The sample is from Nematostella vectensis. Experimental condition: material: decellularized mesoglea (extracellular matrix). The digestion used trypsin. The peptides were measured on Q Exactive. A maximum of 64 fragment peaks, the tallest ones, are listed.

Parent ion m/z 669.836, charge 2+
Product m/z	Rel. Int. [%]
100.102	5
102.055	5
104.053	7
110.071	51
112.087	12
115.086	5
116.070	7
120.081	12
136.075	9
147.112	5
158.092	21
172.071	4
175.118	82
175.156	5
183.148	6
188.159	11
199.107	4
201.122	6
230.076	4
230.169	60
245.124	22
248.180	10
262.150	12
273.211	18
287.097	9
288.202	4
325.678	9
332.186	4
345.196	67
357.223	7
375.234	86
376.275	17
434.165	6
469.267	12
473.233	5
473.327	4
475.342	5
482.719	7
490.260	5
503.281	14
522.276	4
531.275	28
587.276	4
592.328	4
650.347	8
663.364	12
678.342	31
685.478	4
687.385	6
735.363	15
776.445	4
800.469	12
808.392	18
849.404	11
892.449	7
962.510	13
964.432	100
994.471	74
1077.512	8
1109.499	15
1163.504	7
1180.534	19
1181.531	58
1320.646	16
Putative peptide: [TMT6plex]-DWFGNDISR
Estimated probability: 0.99
Molecular formula: C57[13C]4H88N15[15N]O18; Calculated monoisotopic mass: 1337.6567 Da; Explained intensity: 65%; Bonds covered: 8 of 8; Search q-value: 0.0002; Source protein: Uncharacterized protein (NEMVEDRAFT_v1g223033, A7T6J3); Location: 30-38; Residues the ladder does not order: none
Assignments: 175.118 [y1]; 262.150 [y2]; 375.234 [y3]; 490.260 [y4]; 808.392 [y7]; 994.471 [y8]; 345.196 [b1]; 531.275 [b2]; 678.342 [b3]; 735.363 [b4]; 849.404 [b5]; 964.432 [b6]; 1077.512 [b7]; 158.092 [y1-17]; 245.124 [y2-17]; 357.223 [y3-18]; 473.233 [y4-17]; 587.276 [y5-17]; 503.281 [a2]; 650.347 [a3]; 172.071 [internal-GN]; 201.122 [internal-IS]; 230.076 [internal-ND]; 287.097 [internal-GND]; 434.165 [internal-FGND]; 112.087 [imm. R-17]; 120.081 [imm. F]; 230.169 [tag ion]